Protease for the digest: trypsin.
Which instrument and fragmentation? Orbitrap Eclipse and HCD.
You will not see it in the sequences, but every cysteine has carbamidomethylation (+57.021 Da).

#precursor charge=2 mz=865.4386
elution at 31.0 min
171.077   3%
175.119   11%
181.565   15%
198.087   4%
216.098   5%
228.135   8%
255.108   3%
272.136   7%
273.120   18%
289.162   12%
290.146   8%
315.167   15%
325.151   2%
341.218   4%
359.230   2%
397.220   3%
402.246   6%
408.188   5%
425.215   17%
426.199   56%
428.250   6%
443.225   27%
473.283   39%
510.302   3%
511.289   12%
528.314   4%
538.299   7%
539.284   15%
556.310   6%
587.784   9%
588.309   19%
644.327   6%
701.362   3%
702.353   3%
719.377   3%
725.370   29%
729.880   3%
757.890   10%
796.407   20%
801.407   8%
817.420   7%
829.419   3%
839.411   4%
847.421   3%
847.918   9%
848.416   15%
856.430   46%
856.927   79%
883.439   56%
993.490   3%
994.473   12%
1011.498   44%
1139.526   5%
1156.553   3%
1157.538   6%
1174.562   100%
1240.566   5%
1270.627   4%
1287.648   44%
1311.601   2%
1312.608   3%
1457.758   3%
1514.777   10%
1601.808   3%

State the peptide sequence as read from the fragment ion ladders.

Converting the precursor at m/z 865.4386 (2+) to neutral mass gives 1728.863 Da.

y series, read from the C-terminus, beginning at water plus a proton (19.018):
y1 175.119: +156.101 = R
y2 289.162: +114.043 = N
y3 402.246: +113.084 = L/I
y4 473.283: +71.037 = A
y5 588.309: +115.026 = D
y6 725.370: +137.061 = H
y7 796.407: +71.037 = A
y8 883.439: +87.032 = S
y9 1011.498: +128.059 = Q
y10 1174.562: +163.064 = Y
y11 1287.648: +113.086 = L/I
y? 1457.758: +170.110 = possibly A + V, or G + L/I (order not shown)
y? 1514.777: +57.019 = G
y? 1601.808: +87.031 = S
Step from the last y ion to MH+: 128.06 = Q

b series (read from the N-terminus; start 1.007, a proton):
b2 216.098: +215.091 = possibly N + T, or Q + S (order not shown)
b3 273.120: +57.022 = G
b? 443.225: +170.105 = possibly A + V, or G + L/I (order not shown)
b? 556.310: +113.085 = L/I
b? 719.377: +163.067 = Y

Reading, N- to C-terminus: QSG[170.105]LYQSAHDALNR (unresolved stretches are given as masses). Mass does not tell L from I, so L stands for either.

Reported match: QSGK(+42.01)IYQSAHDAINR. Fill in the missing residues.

- K(+42.01): calculated 170.106, observed 170.105
Total: 1728.854 Da calculated, 1728.863 Da from the precursor.

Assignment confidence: confident
Assigned peaks: 175.119 y1, 198.087 b2-18, 216.098 b2, 228.135 int GK(+42.01), 255.108 b3-18, 272.136 y2-17, 273.120 b3, 289.162 y2, 315.167 int SGK(+42.01), 341.218 int GK(+42.01)I, 402.246 y3, 425.215 b4-18, 426.199 b4-17, 428.250 int SGK(+42.01)I, 443.225 b4, 473.283 y4, 528.314 a5, 538.299 b5-18, 539.284 b5-17, 556.310 b5, 587.784 y10^2+, 588.309 y5, 644.327 y11^2+, 701.362 b6-18, 702.353 b6-17, 719.377 b6, 725.370 y6, 757.890 y13^2+, 796.407 y7, 801.407 y14^2+, 829.419 b7-18, 856.430 parent-18^2+, 856.927 parent-17^2+, 883.439 y8, 993.490 y9-18, 994.473 y9-17, 1011.498 y9, 1156.553 y10-18, 1157.538 y10-17, 1174.562 y10, 1240.566 b11-17, 1270.627 y11-17, 1287.648 y11, 1311.601 b12-17, 1312.608 b12-17 13C, 1457.758 y12, 1514.777 y13, 1601.808 y14